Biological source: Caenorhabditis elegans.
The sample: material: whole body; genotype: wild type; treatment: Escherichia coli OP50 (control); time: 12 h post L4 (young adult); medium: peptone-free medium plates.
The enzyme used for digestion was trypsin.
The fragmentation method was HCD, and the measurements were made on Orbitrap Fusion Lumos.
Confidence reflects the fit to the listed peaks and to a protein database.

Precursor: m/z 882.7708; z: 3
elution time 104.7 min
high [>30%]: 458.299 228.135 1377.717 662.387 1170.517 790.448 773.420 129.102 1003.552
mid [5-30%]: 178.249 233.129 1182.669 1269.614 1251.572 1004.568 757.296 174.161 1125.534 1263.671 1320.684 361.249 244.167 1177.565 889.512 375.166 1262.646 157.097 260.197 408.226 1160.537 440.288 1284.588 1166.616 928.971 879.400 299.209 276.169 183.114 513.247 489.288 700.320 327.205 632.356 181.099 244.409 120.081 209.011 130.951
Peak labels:
y2 +LK	260.197
y3 +T	361.249
y4 +P	458.299
y6 +GF	662.387
y7 +Q	790.448
y8 +V	889.512
y9 +N	1003.552
y10 +Y	1166.616
y11 +P	1263.671
y12 +G	1320.684
y13 +G	1377.717
y21++	1160.537
b2 +VG	157.097
b3 +A	228.135
b4 +V	327.205
b11	1170.517
b12 +V	1269.614
b17++	879.400
y4-H2O	440.288
y7-NH3	773.420
b12-H2O	1251.572
a2	129.102
a4	299.209
int PYN	375.166
imm(F)	120.081
Putative peptide: VGAVDM(+15.99)TQHQSVGGPYNVQGFPTLK, 99%
Modified residues: oxidation on M6
Theoretical neutral mass: 2645.2908 Da
Precursor mass error: -0.1 ppm
Protein match: Protein disulfide-isomerase A6 homolog (pdi-6, Q11067)
Position in protein: 77-101
Organism: Caenorhabditis elegans
Order not fixed by the main ion series: V1-G2, D5-S11, G20-F21, L24-K25